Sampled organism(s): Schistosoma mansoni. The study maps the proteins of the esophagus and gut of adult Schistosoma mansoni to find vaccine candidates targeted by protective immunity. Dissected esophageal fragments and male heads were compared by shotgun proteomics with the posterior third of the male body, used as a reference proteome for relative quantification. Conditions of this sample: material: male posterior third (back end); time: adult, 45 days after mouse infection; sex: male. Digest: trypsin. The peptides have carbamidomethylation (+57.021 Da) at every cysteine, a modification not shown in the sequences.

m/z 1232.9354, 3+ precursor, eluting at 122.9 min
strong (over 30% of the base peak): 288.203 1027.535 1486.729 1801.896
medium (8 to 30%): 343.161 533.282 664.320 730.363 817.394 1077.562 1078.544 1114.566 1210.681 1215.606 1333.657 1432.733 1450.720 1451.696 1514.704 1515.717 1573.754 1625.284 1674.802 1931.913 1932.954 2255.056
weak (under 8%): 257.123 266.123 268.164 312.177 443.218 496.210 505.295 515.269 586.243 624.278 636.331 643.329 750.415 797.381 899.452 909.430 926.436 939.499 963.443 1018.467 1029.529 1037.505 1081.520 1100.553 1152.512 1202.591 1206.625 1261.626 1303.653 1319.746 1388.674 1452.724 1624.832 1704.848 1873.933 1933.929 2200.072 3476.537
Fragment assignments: 1486.729 -> y14 | 1027.535 -> y9 | 343.161 -> b3 | 1674.802 -> y16 | 817.394 -> y7 | 1114.566 -> y10 | 1573.754 -> y15 | 1215.606 -> y11 | 730.363 -> y6 | 312.177 -> y2 | 909.430 -> b8-NH3 | 443.218 -> y3 | 643.329 -> y5
Peptide call: LNDINDQLQQQQQQQSLTSPSSTSPLSSSIMHR (confidence 90%)
PTMs: none
Calculated monoisotopic mass: 3695.7809 Da
Mass error: +0.9 ppm
Explained intensity: 34%
Backbone bonds with an ion: 12 of 32
From protein: TGc domain-containing protein (A0A5K4F232)
Protein positions: 267-299
Species: Schistosoma mansoni
Neutral mass: 3695.784 Da